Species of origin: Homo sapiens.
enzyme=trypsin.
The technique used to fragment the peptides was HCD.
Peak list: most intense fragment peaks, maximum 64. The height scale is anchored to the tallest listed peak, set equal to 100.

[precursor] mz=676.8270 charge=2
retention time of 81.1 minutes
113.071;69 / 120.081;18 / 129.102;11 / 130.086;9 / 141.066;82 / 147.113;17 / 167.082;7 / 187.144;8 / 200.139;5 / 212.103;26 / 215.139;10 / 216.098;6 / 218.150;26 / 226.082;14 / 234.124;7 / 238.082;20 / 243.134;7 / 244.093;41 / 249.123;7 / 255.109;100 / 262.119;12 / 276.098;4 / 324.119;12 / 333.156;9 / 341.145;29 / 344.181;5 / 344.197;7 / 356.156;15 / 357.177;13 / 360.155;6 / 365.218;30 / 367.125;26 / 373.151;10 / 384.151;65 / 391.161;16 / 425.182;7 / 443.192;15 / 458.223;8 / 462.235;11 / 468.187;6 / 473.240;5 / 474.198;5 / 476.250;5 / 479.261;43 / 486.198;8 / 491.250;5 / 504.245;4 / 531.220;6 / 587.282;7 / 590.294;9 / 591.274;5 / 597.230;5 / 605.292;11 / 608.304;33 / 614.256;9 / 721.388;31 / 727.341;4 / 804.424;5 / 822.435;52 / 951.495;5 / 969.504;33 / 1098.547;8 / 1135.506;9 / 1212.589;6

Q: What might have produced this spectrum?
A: (+43.01)-PNEFTLENFAK
Confidence in the match: 99%

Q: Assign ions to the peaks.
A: 113.07 is a1, 120.08 is immonium F, 129.10 is y1-H2O, 130.09 is y1-NH3, 141.07 is b1, 147.11 is y1, 187.14 is internal-TL-CO, 200.14 is y2-H2O, 215.14 is internal-TL, 216.10 is internal-NE-CO, 218.15 is y2, 226.08 is internal-NE-H2O, 234.12 is internal-NF-CO, 238.08 is b2-NH3, 243.13 is internal-LE, 244.09 is internal-NE, 249.12 is internal-FT, 255.11 is b2, 262.12 is internal-NF, 333.16 is internal-NFA, 344.18 is internal-TLE, 356.16 is a3, 357.18 is internal-LEN, 365.22 is y3, 367.13 is b3-NH3, 373.15 is internal-NEF-H2O, 384.15 is b3, 391.16 is internal-NEF, 458.22 is internal-TLEN, 462.24 is y4-NH3, 476.25 is y8-H2O 2+, 479.26 is y4, 491.25 is internal-EFTL, 504.25 is internal-LENF, 531.22 is b4, 590.29 is y5-H2O, 591.27 is y5-NH3, 608.30 is y5, 614.26 is b5-H2O, 721.39 is y6, 727.34 is b6-H2O, 804.42 is y7-H2O, 822.44 is y7, 951.50 is y8-H2O, 969.50 is y8, 1098.55 is y9, 1135.51 is b9, 1212.59 is y10

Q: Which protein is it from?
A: Aromatase (CYP19A1, P11511), residues 410 to 420.

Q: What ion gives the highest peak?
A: m/z 255.109 is due to b2, that is, the first 2 residues (PN), charge 1+.

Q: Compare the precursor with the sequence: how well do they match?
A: Error in ppm: -1.0 (calculated m/z 676.8277).